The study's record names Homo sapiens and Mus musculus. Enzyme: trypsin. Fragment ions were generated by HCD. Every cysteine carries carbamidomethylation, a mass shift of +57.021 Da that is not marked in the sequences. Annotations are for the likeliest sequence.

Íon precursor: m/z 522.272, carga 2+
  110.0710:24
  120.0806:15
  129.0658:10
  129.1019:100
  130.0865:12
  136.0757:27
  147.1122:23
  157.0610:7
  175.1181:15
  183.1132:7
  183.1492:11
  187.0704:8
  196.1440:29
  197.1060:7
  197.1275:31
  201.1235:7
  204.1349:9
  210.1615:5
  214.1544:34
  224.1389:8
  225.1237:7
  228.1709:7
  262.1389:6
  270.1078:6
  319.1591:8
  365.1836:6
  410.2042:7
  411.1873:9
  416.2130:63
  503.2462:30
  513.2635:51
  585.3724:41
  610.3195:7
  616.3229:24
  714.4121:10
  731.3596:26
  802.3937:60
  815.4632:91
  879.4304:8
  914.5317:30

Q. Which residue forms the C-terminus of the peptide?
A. K (lysine).

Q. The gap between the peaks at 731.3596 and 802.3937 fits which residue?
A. Taking the difference yields 71.0341, in agreement with alanine (A), residue mass 71.0371.

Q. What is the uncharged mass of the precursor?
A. The m/z less the proton mass (1.00728), all multiplied by 2, is 1042.529 Da.

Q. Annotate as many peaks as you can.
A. y1+ +K at 147.1122, y2+ +D at 262.1389, y3+ +G at 319.1591, y4+ +P at 416.2130, y5+ +S at 503.2462, y6+ +L at 616.3229, y7+ +D at 731.3596, y8+ +A at 802.3937, y1-H2O+ at 129.1019, y1-NH3+ at 130.0865, b2-H2O+ at 224.1389, b2-NH3+ at 225.1237, b4-H2O+ at 410.2042, b4-NH3+ at 411.1873, b6-H2O+ at 610.3195, b9-H2O+ at 879.4304, a2+ at 214.1544, precursor-H2O++ at 513.2635, int LS-H2O at 183.1132, int AD at 187.0704, int LS at 201.1235, int PGD at 270.1078

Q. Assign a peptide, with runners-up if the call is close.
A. {"QIADLSPGDK": "firm"}

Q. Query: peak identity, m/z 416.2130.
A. For m/z 416.2130, the assignment is y4+: the last 4 residues (PGDK), charge 1+.

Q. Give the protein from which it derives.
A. NCK-interacting protein with SH3 domain (Nckipsd, Q9ESJ4, Mus musculus), residues 638 to 647.